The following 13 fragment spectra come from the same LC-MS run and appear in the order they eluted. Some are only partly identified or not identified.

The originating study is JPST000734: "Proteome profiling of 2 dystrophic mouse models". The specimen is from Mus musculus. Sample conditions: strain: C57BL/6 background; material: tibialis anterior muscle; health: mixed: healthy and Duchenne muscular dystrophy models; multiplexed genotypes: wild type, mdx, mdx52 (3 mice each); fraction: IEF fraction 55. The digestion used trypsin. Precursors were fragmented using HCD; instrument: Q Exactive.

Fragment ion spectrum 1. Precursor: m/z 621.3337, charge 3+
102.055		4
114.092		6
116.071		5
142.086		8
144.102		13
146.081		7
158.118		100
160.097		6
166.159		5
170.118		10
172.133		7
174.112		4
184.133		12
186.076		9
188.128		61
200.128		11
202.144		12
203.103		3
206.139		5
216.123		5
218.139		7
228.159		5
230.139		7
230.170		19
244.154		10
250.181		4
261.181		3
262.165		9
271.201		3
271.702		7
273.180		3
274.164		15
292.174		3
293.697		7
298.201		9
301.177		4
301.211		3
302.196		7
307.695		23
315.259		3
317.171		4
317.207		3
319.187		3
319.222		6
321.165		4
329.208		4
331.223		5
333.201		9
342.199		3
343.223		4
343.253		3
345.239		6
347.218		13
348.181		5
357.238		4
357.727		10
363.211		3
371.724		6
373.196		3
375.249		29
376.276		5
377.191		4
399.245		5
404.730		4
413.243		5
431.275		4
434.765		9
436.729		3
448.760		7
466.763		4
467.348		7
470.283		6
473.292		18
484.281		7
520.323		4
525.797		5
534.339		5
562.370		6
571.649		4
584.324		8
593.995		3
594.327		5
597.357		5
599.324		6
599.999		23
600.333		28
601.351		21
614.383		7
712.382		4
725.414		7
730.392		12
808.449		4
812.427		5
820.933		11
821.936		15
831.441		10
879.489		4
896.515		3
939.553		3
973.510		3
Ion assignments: 600.33 parent-CH4SO(3+) iso1, 307.70 b3(2+), 600.00 parent-CH4SO(3+), 601.35 y3, 230.17 intact tag, 473.29 y2, 730.39 y4, 831.44 y5, 584.32 y3-NH3, 725.41 b4-NH3, 614.38 b3, 371.72 b4(2+), 376.28 y1, 597.36 b3-NH3, 102.06 Imm-E, 301.18 y3(2+), 250.18 b2(2+), 712.38 y4-H2O, 363.21 b4-NH3(2+), 973.51 y7, 896.52 b6-CH4SO, 315.26 a1, 436.73 b5-NH3(2+), 292.17 y3-H2O(2+), 343.25 b1
Likeliest peptide: (+229.16)-IRDQM(+15.99)AATEQD(-18.01)K(+229.16)
ID confidence: fairly high
Mass error: +1.2 ppm
Matched intensity: 26%
Taxon: Mus musculus

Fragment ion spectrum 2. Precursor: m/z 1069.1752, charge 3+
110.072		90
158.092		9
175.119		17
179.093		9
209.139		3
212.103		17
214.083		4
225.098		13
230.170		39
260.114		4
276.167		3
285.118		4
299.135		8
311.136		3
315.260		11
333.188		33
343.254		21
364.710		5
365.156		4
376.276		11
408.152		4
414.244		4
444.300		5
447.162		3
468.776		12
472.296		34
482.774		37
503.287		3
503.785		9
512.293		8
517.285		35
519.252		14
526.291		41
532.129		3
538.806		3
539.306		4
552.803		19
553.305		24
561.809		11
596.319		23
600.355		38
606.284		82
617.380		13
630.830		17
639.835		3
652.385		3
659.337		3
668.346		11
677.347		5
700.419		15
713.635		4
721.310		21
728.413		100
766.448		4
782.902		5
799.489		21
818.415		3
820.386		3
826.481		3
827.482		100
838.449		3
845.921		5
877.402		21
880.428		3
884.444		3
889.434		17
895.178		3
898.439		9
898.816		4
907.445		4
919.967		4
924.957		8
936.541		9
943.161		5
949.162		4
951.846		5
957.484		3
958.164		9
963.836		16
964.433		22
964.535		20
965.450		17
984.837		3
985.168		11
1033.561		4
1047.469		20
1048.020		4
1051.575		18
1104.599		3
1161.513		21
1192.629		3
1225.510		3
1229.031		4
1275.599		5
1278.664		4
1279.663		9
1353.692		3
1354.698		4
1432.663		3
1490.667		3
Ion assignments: 728.41 b4, 827.48 b5, 110.07 Imm-H, 606.28 y6, 526.29 b7(2+), 230.17 intact tag, 600.36 b3, 482.77 b6(2+), 517.29 b7-H2O(2+), 472.30 b2, 333.19 y3, 553.31 b8-H2O(2+) iso1, 596.32 b9-H2O(2+), 964.43 y10, 1161.51 y12-CH4SO, 343.25 b1, 799.49 a5, 877.40 y9, 721.31 y7, 1047.47 y11-CH4SO, 964.54 b6, 552.80 b8-H2O(2+), 1051.58 b7, 212.10 int PN, 175.12 y1, 889.43 b16-H2O(2+), 700.42 a4, 519.25 y5, 225.10 int HS, 668.35 b11-H2O(2+), 315.26 a1, 561.81 b8(2+), 898.44 b16(2+), 158.09 y1-NH3, 1279.66 b10-H2O iso1, 936.54 a6, 299.14 int PNS, 924.96 b17-H2O(2+), 444.30 a2, 677.35 b11(2+), 782.90 b13(2+), 845.92 b15-H2O(2+), 1278.66 b10-H2O, 1354.70 b11 iso1, 1033.56 b7-H2O, 1104.60 b8-H2O, 1353.69 b11, 276.17 y2, 639.84 b10-H2O(2+), 820.39 y8, 1225.51 y12, 1432.66 y15-CH4SO
Likeliest peptide: (+229.16)-LEQQVHSASSGPNSGSAINM(+15.99)SGVDSGEGTR as its M+1 isotope
ID confidence: high
Matched intensity: 81%
Taxon: Mus musculus

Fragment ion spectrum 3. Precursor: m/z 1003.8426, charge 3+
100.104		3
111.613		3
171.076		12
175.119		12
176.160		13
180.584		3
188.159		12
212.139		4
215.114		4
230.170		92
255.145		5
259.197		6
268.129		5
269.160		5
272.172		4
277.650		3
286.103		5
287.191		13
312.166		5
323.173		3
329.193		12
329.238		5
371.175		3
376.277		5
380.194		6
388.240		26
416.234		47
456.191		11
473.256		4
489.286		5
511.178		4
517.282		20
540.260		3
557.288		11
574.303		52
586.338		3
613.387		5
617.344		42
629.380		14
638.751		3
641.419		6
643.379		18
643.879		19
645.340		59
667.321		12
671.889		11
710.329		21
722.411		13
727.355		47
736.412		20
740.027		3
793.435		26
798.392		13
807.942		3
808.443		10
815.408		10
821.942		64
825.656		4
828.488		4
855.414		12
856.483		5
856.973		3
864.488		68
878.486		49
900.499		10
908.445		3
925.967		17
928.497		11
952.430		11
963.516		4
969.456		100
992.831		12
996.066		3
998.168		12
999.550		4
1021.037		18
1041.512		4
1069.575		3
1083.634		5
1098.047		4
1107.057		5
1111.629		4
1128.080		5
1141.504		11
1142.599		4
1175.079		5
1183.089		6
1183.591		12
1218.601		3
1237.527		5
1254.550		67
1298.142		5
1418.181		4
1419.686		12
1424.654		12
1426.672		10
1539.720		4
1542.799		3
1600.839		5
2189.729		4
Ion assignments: 969.46 y10, 230.17 intact tag, 1254.55 y13, 821.94 b13(2+), 645.34 b5, 574.30 b4, 878.49 b14(2+), 416.23 b2, 727.36 y7, 617.34 a5, 793.44 b12(2+), 388.24 a2, 710.33 y7-NH3, 517.28 b3, 736.41 b11(2+), 643.88 b9(2+) iso1, 643.38 b9(2+), 1021.04 b17(2+), 287.19 b1, 798.39 y8, 998.17 parent-NH3(3+), 855.41 y9, 1183.59 y22(2+) iso1, 1424.65 y15, 329.19 y3, 175.12 y1, 171.08 int P(+15.99)G, 456.19 int P(+15.99)GPMG, 1141.50 y12, 557.29 y5, 671.89 b10(2+), 928.50 b8, 952.43 y10-NH3, 815.41 b7, 900.50 a8, 259.20 a1, 1183.09 y22(2+), 641.42 int P(+15.99)GLK(+229.16), 489.29 a3, 268.13 int P(+15.99)GP, 1237.53 y13-NH3, 312.17 y3-NH3, 255.15 y2-NH3, 286.10 int P(+15.99)GD, 272.17 y2, 1041.51 y19(2+), 1098.05 y20(2+), 963.52 b16(2+), 908.45 y26(3+), 1218.60 y23(2+), 540.26 y5-NH3
Likeliest peptide: (+229.16)-GETGAP(+15.99)GLK(+229.16)GENGLP(+15.99)GDNGAP(+15.99)GPMGPR
ID confidence: medium

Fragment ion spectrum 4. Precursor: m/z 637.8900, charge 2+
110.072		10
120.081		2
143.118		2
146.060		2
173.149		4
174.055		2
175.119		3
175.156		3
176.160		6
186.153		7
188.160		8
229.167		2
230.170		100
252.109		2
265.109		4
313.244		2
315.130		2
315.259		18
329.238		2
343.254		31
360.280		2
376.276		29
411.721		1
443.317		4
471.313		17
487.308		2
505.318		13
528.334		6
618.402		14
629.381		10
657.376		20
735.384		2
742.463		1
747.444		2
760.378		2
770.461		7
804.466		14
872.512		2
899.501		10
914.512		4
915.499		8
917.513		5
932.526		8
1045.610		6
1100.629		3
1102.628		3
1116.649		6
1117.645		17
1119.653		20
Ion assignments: none made
Likeliest peptide: unknown

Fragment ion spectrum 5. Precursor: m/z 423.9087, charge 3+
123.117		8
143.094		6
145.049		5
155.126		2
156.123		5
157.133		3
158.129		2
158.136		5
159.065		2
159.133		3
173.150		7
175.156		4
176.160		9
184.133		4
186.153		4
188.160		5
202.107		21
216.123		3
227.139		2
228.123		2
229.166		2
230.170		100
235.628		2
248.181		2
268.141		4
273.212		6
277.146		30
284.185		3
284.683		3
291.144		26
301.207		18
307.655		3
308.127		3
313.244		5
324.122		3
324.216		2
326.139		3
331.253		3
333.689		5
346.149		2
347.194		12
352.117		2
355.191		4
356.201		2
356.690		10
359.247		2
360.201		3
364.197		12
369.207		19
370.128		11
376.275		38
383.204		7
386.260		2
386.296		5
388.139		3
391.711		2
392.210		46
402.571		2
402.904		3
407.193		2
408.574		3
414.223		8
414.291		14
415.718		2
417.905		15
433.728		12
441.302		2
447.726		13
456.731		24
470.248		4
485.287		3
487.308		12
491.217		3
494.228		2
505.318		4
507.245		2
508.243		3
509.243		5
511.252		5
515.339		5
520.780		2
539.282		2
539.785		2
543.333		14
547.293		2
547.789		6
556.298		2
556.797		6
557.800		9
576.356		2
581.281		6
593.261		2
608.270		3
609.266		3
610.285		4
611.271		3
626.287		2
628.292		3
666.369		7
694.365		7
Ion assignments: 230.17 intact tag, 376.28 y1, 301.21 b1, 417.91 parent-H2O(3+), 414.29 b2, 487.31 y2-H2O, 694.37 b4, 666.37 a4, 273.21 a1, 581.28 b3, 386.30 a2, 505.32 y2, 576.36 y3, 359.25 y1-NH3
Likeliest peptide: (+229.16)-ALEIAEK(+229.16), carrying a calcium ion in place of two protons (+37.947 Da) at an undetermined site
ID confidence: fairly high
Taxon: Mus musculus

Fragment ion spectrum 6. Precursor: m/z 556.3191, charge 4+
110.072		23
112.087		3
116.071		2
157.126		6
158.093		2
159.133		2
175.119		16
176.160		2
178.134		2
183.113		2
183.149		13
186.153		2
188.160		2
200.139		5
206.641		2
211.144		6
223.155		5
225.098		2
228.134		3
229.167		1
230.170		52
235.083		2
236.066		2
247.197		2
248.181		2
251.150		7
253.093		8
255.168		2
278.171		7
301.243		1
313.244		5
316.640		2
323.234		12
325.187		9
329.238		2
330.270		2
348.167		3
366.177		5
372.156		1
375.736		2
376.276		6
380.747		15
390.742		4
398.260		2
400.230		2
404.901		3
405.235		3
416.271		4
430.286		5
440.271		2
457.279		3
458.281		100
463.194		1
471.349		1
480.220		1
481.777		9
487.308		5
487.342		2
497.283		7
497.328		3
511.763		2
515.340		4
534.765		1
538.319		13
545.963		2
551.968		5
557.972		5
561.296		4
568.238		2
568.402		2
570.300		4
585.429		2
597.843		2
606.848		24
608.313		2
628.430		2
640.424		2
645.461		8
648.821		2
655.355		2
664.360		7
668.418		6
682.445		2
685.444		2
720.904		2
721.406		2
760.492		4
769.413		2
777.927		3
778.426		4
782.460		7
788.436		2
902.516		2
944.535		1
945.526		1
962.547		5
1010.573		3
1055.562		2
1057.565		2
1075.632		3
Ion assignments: 458.28 b1, 230.17 intact tag, 606.85 y8(2+), 110.07 Imm-H, 175.12 y1, 380.75 y4(2+), 183.15 int PL-CO, 538.32 y7(2+), 323.23 y3(2+), 325.19 int PLN, 481.78 y6(2+), 253.09 int DH, 645.46 y3, 251.15 int HL, 782.46 b4, 664.36 y9(2+), 278.17 b2(2+), 211.14 int PL, 668.42 b3, 962.55 y6, 223.16 int HL-CO, 430.29 a1, 200.14 int LN-CO, 366.18 int IDH, 778.43 y11(2+) iso1, 760.49 y4, 405.24 y8(3+) iso1, 228.13 int LN, 1075.63 y7, 777.93 y11(2+), 112.09 Imm-R-NH3, 1010.57 b6, 404.90 y8(3+), 225.10 int DH-CO, 640.42 a3, 721.41 y10(2+) iso1, 628.43 y3-NH3, 720.90 y10(2+), 769.41 y11-NH3(2+), 158.09 y1-NH3, 597.84 y8-H2O(2+), 655.36 y9-H2O(2+), 480.22 int NIDH, 944.54 y6-H2O, 471.35 int K(+229.16)L, 945.53 y6-NH3
Likeliest peptide: (+229.16)-K(+100.02)PLNIDHLSDDK(+229.16)LR
ID confidence: fairly high
Mass error: +0.0 ppm
Matched intensity: 75%
Taxon: Mus musculus

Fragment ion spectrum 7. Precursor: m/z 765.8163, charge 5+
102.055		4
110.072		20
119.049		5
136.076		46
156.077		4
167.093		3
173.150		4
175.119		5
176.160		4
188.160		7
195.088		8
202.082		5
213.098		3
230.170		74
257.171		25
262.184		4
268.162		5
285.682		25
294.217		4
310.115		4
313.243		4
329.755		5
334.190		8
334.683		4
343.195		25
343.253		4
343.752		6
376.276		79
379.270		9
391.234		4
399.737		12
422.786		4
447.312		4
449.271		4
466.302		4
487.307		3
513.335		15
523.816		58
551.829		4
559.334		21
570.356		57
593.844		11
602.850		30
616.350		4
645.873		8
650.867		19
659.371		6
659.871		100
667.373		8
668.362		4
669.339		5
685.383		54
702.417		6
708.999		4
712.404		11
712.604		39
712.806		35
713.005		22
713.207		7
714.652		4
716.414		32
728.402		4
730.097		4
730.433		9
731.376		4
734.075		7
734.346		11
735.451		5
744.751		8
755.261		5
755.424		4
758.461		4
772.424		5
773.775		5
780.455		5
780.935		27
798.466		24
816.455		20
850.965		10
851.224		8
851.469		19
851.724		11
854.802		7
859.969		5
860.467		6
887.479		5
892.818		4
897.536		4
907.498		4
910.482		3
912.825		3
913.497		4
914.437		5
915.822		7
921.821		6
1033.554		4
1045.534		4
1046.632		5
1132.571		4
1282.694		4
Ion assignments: 659.87 b9(2+), 376.28 y1, 230.17 intact tag, 523.82 b6(2+), 570.36 y3, 685.38 y4, 136.08 Imm-Y, 716.41 b10(2+), 602.85 b8(2+), 780.94 b11(2+), 257.17 y2(2+), 343.20 y4(2+), 285.68 y3(2+), 798.47 y5, 559.33 b7(2+), 816.46 b12(2+), 110.07 Imm-H, 851.47 b13-H2O(2+) iso1, 650.87 b9-H2O(2+), 513.34 y2, 399.74 y5(2+), 593.84 b8-H2O(2+), 850.97 b13-H2O(2+), 379.27 b3(2+), 730.43 b15(3+), 667.37 y4-H2O, 195.09 int GH, 854.80 b18(3+), 860.47 b13(2+) iso1, 343.75 b2(2+), 921.82 b20(3+), 1046.63 b6, 859.97 b13(2+), 772.42 b11-NH3(2+), 202.08 int SN, 892.82 b19(3+), 616.35 int K(+229.16)EE, 102.06 Imm-E, 897.54 y6, 310.12 int N(+0.98)GH, 334.68 y4-NH3(2+), 731.38 int K(+229.16)EED, 668.36 y4-NH3, 422.79 b4(2+), 294.22 b1(2+), 907.50 b14-H2O(2+), 466.30 b5(2+), 449.27 y6(2+), 167.09 int GH-CO, 487.31 int K(+229.16)E
Likeliest peptide: (+229.16)-K(+229.16)VASSDASNIEASIK(+229.16)EEDNSYVIN(+0.98)GHK(+229.16) as its M+2 isotope
ID confidence: fairly high
Matched intensity: 73%
Taxon: Mus musculus

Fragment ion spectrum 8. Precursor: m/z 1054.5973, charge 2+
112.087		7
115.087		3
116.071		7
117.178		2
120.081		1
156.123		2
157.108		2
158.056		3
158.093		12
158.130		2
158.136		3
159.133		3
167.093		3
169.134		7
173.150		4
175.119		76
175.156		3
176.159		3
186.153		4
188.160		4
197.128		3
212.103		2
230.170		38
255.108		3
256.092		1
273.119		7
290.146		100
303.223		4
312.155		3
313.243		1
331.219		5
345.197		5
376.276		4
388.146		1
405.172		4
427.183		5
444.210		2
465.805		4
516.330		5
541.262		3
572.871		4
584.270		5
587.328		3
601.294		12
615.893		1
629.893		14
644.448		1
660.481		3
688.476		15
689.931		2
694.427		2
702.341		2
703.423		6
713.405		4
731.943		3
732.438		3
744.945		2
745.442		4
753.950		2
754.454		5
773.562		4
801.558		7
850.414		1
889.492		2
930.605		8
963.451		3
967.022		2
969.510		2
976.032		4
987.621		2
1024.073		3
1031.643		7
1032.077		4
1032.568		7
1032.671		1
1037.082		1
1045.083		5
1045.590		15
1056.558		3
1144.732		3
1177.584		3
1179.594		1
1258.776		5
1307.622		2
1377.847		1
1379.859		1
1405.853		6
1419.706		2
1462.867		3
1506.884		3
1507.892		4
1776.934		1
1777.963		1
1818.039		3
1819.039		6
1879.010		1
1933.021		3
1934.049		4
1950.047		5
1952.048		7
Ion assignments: 290.15 y2, 175.12 y1, 230.17 intact tag, 688.48 b2, 1045.59 parent-H2O(2+) iso1, 629.89 b7(2+), 601.29 y5, 158.09 y1-NH3, 930.61 b4, 801.56 b3, 273.12 y2-NH3, 1031.64 b5, 169.13 int PV-CO, 112.09 Imm-R-NH3, 703.42 b8(2+), 1819.04 b12 iso1, 1405.85 b8, 331.22 b1, 754.45 b9(2+) iso1, 1045.08 parent-H2O(2+), 1258.78 b7, 584.27 y5-NH3, 427.18 int PVDD, 303.22 a1, 745.44 b9-NH3(2+), 405.17 y3, 1507.89 b9 iso1, 773.56 a3, 660.48 a2, 1506.88 b9, 312.16 int PVD, 197.13 int PV, 963.45 y8, 1144.73 b6, 1818.04 b12, 1177.58 y10, 694.43 b8-H2O(2+), 702.34 y6, 753.95 b9(2+), 1419.71 y12, 744.95 b9-H2O(2+), 157.11 y1-H2O, 388.15 y3-NH3, 1377.85 a8, 120.08 Imm-F
Likeliest peptide: (+229.16)-TK(+229.16)IETLNFTPVDDR as its M+1 isotope
ID confidence: high
Matched intensity: 74%
Taxon: Mus musculus

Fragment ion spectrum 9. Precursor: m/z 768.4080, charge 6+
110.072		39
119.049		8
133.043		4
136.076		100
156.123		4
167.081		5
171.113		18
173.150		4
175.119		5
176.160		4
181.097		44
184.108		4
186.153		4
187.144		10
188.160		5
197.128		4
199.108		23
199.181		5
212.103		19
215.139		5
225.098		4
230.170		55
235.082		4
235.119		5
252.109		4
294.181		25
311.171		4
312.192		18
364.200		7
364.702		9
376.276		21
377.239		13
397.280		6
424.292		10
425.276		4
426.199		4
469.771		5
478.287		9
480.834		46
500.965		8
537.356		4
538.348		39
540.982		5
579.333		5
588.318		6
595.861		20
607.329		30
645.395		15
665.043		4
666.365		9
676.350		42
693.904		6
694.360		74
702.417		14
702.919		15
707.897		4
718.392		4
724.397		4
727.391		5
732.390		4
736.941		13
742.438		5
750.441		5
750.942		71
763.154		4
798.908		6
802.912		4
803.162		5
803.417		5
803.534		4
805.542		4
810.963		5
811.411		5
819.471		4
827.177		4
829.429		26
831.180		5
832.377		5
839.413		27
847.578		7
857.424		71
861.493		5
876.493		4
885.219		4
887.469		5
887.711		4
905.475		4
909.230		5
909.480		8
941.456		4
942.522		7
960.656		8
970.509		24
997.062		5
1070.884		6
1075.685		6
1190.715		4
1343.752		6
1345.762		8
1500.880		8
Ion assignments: 136.08 Imm-Y, 694.36 b4, 857.42 b5, 750.94 y9(2+), 230.17 intact tag, 480.83 y4(2+), 181.10 int PT-H2O, 676.35 b4-H2O, 110.07 Imm-H, 538.35 y5(2+), 607.33 b3, 839.41 b5-H2O, 829.43 a5, 294.18 int IPT-H2O, 970.51 b6, 199.11 int PT, 376.28 y1, 595.86 y6(2+), 212.10 int PN, 312.19 int IPT, 171.11 int LG, 645.40 y7(2+), 702.92 y8(2+) iso1, 702.42 y8(2+), 377.24 b1, 424.29 y3(2+), 187.14 int TI-CO, 478.29 b2, 666.37 a4, 960.66 y4, 1500.88 y9, 500.97 y9(3+), 847.58 y3, 693.90 y8-NH3(2+), 1075.69 y5, 588.32 int DK(+229.16)D, 579.33 a3, 810.96 y10-NH3(2+), 235.12 int HP, 215.14 int TI, 997.06 y14(2+), 311.17 int PNV, 133.04 Imm-C(cam), 665.04 y14(3+), 252.11 int NH, 426.20 int PNVD, 876.49 y11(2+), 184.11 int PN-CO, 819.47 y10(2+), 197.13 int TI-H2O, 1190.72 y6, 425.28 int IPTI, 225.10 int SH
Likeliest peptide: (+229.16)-FTESYIPTIIC(+57.02)SHEDK(+229.16)DDLGANHPNVDDINK(+229.16)K(+229.16) as its M+3 isotope
ID confidence: high
Matched intensity: 81%
Taxon: Mus musculus

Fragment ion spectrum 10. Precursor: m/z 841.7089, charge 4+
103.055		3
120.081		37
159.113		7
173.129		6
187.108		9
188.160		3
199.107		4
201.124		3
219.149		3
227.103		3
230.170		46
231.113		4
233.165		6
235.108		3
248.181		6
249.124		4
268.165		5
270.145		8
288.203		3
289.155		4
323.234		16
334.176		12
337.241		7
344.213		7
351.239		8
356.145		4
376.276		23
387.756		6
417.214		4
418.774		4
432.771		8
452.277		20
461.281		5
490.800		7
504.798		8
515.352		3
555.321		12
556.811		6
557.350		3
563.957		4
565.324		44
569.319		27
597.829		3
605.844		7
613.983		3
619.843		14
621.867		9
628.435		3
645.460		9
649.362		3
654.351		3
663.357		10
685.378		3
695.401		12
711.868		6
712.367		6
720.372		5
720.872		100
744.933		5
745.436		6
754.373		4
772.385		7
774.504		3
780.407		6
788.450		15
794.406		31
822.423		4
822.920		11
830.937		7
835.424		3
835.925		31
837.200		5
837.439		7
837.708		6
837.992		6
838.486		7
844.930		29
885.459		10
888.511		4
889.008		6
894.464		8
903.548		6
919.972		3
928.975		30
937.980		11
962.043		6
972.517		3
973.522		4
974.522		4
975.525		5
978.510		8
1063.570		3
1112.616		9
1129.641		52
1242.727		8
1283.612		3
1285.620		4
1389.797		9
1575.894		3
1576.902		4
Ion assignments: 720.87 b9(2+), 1129.64 y7, 230.17 intact tag, 565.32 y7(2+), 120.08 Imm-F, 835.93 b11-H2O(2+), 794.41 b10(2+), 928.98 b13-H2O(2+), 844.93 b11(2+), 569.32 b6(2+), 376.28 y1, 452.28 y5(2+), 323.23 y3(2+), 788.45 y11(2+), 619.84 b7(2+), 334.18 int SVF, 695.40 y9(2+), 937.98 b13(2+), 885.46 b12-H2O(2+), 663.36 b8(2+), 621.87 y8(2+), 1389.80 y9, 187.11 int VS, 645.46 y3, 1112.62 y7-NH3, 1242.73 y8, 978.51 b14-H2O(2+), 432.77 b3(2+), 504.80 b5(2+), 894.46 b12(2+), 351.24 b2(2+), 159.11 int VS-CO, 344.21 b1, 838.49 y12(2+) iso1, 387.76 y4(2+), 556.81 y7-NH3(2+), 712.37 b9-H2O(2+) iso1, 837.99 y12(2+), 889.01 y13(2+) iso1, 962.04 y14(2+), 745.44 y10(2+) iso1, 711.87 b9-H2O(2+), 173.13 int TV-CO, 903.55 y5, 461.28 b4(2+), 744.93 y10(2+), 837.20 parent-NH3(4+), 888.51 y13(2+), 231.11 int FT-H2O, 1576.90 y11 iso1, 754.37 int PEEELR, 249.12 int FT, 356.15 int PEE, 199.11 int PE-CO, 227.10 int PE, 1575.89 y11, 774.50 y4, 201.12 int TV, 628.44 y3-NH3, 654.35 b8-H2O(2+), 515.35 y2-NH3
Likeliest peptide: (+229.16)-NK(+229.16)YGSETSDFTVSVFIPEEELRK(+229.16) as its M+1 isotope
ID confidence: high
Matched intensity: 81%
Taxon: Mus musculus

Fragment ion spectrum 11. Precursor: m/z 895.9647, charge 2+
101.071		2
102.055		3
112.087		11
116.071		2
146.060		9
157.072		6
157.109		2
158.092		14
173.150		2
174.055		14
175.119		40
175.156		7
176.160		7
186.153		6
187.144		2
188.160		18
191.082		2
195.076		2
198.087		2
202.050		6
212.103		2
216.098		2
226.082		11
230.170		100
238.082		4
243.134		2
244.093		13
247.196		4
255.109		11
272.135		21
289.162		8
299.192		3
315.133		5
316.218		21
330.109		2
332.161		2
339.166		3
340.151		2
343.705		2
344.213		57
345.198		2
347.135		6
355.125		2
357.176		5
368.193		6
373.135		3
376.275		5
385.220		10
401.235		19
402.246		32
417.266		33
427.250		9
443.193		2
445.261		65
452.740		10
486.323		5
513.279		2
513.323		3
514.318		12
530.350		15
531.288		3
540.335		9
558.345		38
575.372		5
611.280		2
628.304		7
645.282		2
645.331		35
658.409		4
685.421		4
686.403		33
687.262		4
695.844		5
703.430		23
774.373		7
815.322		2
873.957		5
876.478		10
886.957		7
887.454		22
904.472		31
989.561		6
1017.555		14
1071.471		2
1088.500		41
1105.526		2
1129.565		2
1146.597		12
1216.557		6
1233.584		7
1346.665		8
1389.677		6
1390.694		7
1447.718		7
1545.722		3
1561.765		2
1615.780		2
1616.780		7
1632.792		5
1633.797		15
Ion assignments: 230.17 intact tag, 445.26 b2, 344.21 b1, 1088.50 y8-NH3, 175.12 y1, 558.35 b3, 645.33 y5, 686.40 b4, 417.27 a2, 402.25 y3, 904.47 b5, 887.45 y7, 316.22 a1, 272.14 y2-NH3, 530.35 a3, 1017.56 b6, 158.09 y1-NH3, 244.09 int EN, 1146.60 b7, 226.08 int EN-H2O, 112.09 Imm-R-NH3, 876.48 a5, 385.22 y3-NH3, 427.25 b2-H2O, 540.34 b3-H2O, 289.16 y2, 1346.67 y10, 1233.58 y9, 1447.72 y11, 628.30 y5-NH3, 886.96 parent-H2O(2+), 774.37 y6, 1216.56 y9-NH3, 1389.68 b9, 347.14 int QW(+31.99), 989.56 a6, 357.18 int LEN, 658.41 a4, 102.06 Imm-E, 531.29 y4, 339.17 int LEN-H2O, 373.14 int ENE, 157.11 y1-H2O, 1129.57 b7-NH3, 1105.53 y8, 513.28 y4-H2O, 243.13 int LE, 355.13 int ENE-H2O, 101.07 Imm-Q, 216.10 int EN-CO, 332.16 int W(+31.99)L
Likeliest peptide: (+229.16)-NTIQW(+31.99)LENELNR
ID confidence: fairly high
Mass error: -0.7 ppm
Matched intensity: 74%
Taxon: Mus musculus

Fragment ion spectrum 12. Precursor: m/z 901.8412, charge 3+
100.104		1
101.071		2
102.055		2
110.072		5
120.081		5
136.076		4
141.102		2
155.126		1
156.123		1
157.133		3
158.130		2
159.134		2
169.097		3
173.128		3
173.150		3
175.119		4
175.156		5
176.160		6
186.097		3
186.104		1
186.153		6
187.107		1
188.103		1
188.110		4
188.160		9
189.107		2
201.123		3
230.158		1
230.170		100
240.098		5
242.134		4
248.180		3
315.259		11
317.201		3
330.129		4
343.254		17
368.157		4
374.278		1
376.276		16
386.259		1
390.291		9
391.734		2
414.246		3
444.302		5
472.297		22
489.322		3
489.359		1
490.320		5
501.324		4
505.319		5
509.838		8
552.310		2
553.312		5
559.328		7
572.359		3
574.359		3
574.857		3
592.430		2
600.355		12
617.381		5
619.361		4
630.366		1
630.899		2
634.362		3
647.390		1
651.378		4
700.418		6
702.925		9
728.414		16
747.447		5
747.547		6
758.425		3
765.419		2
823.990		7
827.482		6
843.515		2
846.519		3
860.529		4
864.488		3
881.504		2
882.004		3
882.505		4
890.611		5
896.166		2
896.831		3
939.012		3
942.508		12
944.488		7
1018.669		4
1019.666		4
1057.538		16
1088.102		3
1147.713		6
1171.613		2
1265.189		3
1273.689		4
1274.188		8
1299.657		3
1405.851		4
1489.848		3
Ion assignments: 230.17 intact tag, 472.30 b2, 343.25 b1, 1057.54 b7, 376.28 y1, 728.41 b4, 600.36 b3, 942.51 b6, 315.26 a1, 702.93 y8(2+), 823.99 y10(2+), 827.48 b5, 700.42 a4, 1147.71 y5, 444.30 a2, 882.51 y11(2+) iso2, 330.13 int VDD, 939.01 y12(2+), 1299.66 b9, 574.86 y5(2+) iso1, 882.00 y11(2+) iso1, 574.36 y5(2+), 572.36 a3, 101.07 Imm-Q, 630.90 y6(2+), 881.50 y11(2+), 102.06 Imm-E, 896.17 parent-NH3(3+)
Likeliest peptide: (+229.16)-LEQQVDDLEGSLE(+14.02)QE(+14.02)K(+229.16)K(+229.16)
ID confidence: very low

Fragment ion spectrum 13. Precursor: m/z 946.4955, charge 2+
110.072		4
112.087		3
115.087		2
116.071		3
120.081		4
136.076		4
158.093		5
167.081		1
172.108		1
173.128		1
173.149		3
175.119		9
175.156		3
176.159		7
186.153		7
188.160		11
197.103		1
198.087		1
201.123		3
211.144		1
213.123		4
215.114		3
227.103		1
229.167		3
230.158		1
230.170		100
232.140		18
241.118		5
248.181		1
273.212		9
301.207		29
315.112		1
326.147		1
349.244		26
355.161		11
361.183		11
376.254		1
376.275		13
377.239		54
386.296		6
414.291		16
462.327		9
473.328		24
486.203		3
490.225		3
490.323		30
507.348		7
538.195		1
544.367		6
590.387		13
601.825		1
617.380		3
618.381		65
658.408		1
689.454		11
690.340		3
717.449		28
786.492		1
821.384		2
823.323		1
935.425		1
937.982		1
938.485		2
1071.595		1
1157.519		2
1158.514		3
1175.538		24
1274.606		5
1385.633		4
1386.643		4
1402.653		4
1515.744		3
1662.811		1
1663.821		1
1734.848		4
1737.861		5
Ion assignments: 230.17 intact tag, 618.38 b3, 377.24 b1, 490.32 b2, 717.45 b4, 349.24 a1, 1175.54 y10, 232.14 y2, 590.39 a3, 361.18 y3, 355.16 int PE(+14.02)N, 689.45 a4, 462.33 a2, 175.12 y1, 158.09 y1-NH3, 1274.61 y11, 241.12 int PE(+14.02), 120.08 Imm-F, 1386.64 y12-NH3 iso1, 213.12 int PE(+14.02)-CO, 1402.65 y12, 1385.63 y12-NH3, 1515.74 y13, 215.11 y2-NH3, 490.23 y4, 486.20 int PE(+14.02)NM, 690.34 y6, 1158.51 y10-NH3, 112.09 Imm-R-NH3, 201.12 int SI, 821.38 y7, 938.49 parent-NH3(2+) iso1, 1157.52 y10-H2O, 937.98 parent-NH3(2+), 173.13 int SI-CO, 935.43 y8, 1071.60 b7
Likeliest peptide: (+229.16)-FIQVPE(+14.02)NMSIEEGR
ID confidence: fairly high
Mass error: +2.8 ppm
Matched intensity: 72%
Taxon: Mus musculus